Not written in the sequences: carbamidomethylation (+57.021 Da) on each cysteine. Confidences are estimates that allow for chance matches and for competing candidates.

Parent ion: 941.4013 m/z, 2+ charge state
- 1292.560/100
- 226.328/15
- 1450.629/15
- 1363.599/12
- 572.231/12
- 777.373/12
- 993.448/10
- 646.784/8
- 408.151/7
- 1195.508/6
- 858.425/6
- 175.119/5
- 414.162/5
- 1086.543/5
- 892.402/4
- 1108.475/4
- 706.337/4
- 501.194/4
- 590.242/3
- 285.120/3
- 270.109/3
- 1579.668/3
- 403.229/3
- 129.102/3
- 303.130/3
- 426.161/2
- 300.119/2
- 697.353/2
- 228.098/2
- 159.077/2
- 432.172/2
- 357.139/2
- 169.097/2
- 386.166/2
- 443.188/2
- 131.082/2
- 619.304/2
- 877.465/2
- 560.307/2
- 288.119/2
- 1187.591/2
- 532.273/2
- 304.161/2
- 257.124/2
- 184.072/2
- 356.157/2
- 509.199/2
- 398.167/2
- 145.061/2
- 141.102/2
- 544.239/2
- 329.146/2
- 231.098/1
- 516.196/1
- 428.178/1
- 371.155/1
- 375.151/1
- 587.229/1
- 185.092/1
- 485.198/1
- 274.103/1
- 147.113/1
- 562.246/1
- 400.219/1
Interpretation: GSGTESAPSDTDASSEVER [99%]
Mods: none | Calculated monoisotopic mass: 1880.7872 Da | Precursor error: +0.5 ppm | Bonds covered: 16 of 18 | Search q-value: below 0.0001 | Source protein: Tectonin beta-propeller repeat-containing protein 1 (Tecpr1, Q3ZBA0) | Stretches of unproven order: G1-S2, G3-T4
Ions assigned: 131.08 -> int(GT-CO), 141.10 -> int(AP-CO), 145.06 -> b2, 159.08 -> int(GT), 169.10 -> int(AP), 175.12 -> y1, 184.07 -> b3-H2O, 185.09 -> int(PS), 231.10 -> int(TE), 270.11 -> int(GTE-H2O), 274.10 -> int(DAS), 285.12 -> b4-H2O, 288.12 -> int(GTE), 300.12 -> int(PSD), 303.13 -> b4, 304.16 -> y2, 371.16 -> int(APSD), 375.15 -> int(SGTE), 403.23 -> y3, 414.16 -> b5-H2O, 432.17 -> b5, 501.19 -> b6-H2O, 516.20 -> int(PSDTD), 532.27 -> y4, 562.25 -> a7, 572.23 -> b7-H2O, 587.23 -> int(PSDTDA), 590.24 -> b7, 619.30 -> y5, 646.78 -> y12++, 706.34 -> y6, 777.37 -> y7, 892.40 -> y8, 993.45 -> y9, 1108.48 -> y10, 1195.51 -> y11, 1292.56 -> y12, 1363.60 -> y13, 1450.63 -> y14, 1579.67 -> y15

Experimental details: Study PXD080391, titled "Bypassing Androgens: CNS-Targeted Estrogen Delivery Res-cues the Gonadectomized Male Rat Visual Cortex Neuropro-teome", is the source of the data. The sample originates from Rattus norvegicus. The sample: strain: Brown Norway; material: visual cortex. Protease: trypsin. Run on Orbitrap Exploris 480.